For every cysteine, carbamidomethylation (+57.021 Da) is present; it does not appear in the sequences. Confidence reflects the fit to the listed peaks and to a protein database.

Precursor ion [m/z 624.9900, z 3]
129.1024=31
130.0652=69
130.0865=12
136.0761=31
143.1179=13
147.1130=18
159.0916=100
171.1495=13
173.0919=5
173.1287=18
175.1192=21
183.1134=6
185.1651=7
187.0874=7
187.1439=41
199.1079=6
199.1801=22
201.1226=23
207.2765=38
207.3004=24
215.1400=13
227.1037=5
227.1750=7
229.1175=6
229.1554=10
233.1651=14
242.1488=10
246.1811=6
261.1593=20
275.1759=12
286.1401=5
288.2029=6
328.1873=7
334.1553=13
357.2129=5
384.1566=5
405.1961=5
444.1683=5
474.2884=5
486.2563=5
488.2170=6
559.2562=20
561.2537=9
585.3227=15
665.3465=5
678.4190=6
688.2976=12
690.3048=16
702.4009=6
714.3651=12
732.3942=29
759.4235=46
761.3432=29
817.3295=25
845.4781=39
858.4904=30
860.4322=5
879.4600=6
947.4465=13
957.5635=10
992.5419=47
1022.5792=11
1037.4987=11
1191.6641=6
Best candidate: MQ[Deamidated]INAEEVVVGDLVEVK
Assignment confidence: 0.65
Not ruled out: MQIN[Deamidated]AEEVVVGDLVEVK, probability 0.30
Same sequence; the site is what is uncertain.
Observed mass: 1871.948 Da
Matched peaks (top candidate): 147.1130: y1; 246.1811: y2; 474.2884: y4; 702.4009: y6; 759.4235: y7; 858.4904: y8; 957.5635: y9; 488.2170: b4; 559.2562: b5; 688.2976: b6; 817.3295: b7; 129.1024: y1-H2O; 130.0865: y1-NH3; 229.1554: y2-NH3; 357.2129: y3-H2O

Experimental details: The sample was taken from Homo sapiens. Conditions of this sample: strain: OVISE; material: cultured cells; genotype: ARID1A mutant with tet-inducible wild-type ARID1A; treatment: doxycycline (ARID1A induction); dose: 1 µg/ml; time: 96 h; medium: RPMI 1640 with 10% fetal calf serum. The sample was digested using trypsin. Frag. method: HCD.